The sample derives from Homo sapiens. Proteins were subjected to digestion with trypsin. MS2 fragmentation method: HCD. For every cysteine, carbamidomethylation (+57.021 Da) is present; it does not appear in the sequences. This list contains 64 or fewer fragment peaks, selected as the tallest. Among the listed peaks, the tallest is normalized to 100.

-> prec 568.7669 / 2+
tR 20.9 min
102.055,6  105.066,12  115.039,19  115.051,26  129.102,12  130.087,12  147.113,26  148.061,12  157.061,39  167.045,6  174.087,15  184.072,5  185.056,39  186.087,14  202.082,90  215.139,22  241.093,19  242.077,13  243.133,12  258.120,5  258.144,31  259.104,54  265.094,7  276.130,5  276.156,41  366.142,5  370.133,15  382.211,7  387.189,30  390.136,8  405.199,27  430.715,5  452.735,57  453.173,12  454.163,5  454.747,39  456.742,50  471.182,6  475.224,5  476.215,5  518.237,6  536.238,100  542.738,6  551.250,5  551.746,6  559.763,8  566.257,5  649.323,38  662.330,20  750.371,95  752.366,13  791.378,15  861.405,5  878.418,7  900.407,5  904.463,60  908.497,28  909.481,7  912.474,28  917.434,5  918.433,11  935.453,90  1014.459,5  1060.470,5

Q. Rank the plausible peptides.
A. SNGQTIMEEK
How sure: 0.99

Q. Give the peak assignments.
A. y4 536.238, y6 750.371, y8 935.453, b2 202.082, b3 259.104, y2 276.156, b2-NH3 185.056, y5 649.323, y2-H2O 258.144, y3-H2O 387.189, y3 405.199, y1 147.113, internal TI 215.139, b3-H2O 241.093, a2 174.087, b4-NH3 370.133, internal GQ 186.087, b3-NH3 242.077, y1-H2O 129.102, y1-NH3 130.087, y8-NH3 918.433, precursor-H2O++ 559.763, internal MEE 390.136, E immonium 102.055, b5-NH3 471.182, y8-H2O 917.434, internal TIME 475.224, y7-NH3 861.405, b2-H2O 184.072, y7-H2O++ 430.715

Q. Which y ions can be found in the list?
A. y1, y2, y3, y4, y5, y6 and y8.

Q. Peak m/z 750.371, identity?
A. That peak, m/z 750.371, is y6: the last 6 residues (TIMEEK), charge 1+.